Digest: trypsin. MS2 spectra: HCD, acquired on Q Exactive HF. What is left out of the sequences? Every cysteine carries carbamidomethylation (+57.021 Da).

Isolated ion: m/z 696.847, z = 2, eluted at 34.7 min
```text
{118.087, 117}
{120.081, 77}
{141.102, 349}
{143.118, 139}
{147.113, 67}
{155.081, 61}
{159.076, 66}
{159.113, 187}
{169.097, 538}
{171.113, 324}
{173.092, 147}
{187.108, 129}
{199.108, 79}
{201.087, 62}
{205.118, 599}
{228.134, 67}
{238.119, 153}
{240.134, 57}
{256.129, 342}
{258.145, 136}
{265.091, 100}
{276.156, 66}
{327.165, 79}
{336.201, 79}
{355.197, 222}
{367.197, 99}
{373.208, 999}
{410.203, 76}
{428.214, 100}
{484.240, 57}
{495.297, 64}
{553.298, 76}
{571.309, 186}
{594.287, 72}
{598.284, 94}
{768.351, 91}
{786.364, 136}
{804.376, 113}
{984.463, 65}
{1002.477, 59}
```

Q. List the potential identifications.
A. VASSTSTSTPTPASV
Posterior probability: 0.99

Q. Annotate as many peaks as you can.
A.
118.087: y1
205.118: y2
276.156: y3
373.208: y4
571.309: y6
171.113: b2
258.145: b3
187.108: y2-H2O
355.197: y4-H2O
553.298: y6-H2O
240.134: b3-H2O
327.165: b4-H2O
428.214: b5-H2O
804.376: b9-H2O
1002.477: b11-H2O
143.118: a2
141.102: PA-CO internal
159.076: AS internal
169.097: PA internal
199.108: TP internal
238.119: PAS-H2O internal
256.129: PAS internal
367.197: PTPA internal

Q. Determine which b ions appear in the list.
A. b2 and b3.